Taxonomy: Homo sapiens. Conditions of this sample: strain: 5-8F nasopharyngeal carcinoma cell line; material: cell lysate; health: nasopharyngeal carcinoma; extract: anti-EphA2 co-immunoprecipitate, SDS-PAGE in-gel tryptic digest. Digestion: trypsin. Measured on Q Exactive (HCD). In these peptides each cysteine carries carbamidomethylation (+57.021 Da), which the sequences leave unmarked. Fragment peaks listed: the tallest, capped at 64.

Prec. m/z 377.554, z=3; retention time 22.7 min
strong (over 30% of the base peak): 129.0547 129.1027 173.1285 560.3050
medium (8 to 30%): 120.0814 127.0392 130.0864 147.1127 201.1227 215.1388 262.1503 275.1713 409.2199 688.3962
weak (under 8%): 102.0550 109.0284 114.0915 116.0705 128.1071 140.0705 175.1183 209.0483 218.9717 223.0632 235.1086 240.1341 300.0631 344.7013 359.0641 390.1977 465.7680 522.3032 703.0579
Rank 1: SLLEKGLDGAK
Reliability: 0.99
Molecular formula: C49H87N13O17
Monoisotopic mass: 1129.6343 Da
Share of listed intensity explained: 54%
Specificity: one end was not made by the enzyme
Order taken from the database: G6-L7, G9-A10
Interpreted peaks: y1 = 147.1127, y3 = 275.1713, y4 = 390.1977, y6 = 560.3050, y7 = 688.3962, y7++ = 344.7013, y8++ = 409.2199, y9++ = 465.7680, y10++ = 522.3032, b2 = 201.1227, y1-H2O = 129.1027, y1-NH3 = 130.0864, a2 = 173.1285, Imm-E = 102.0550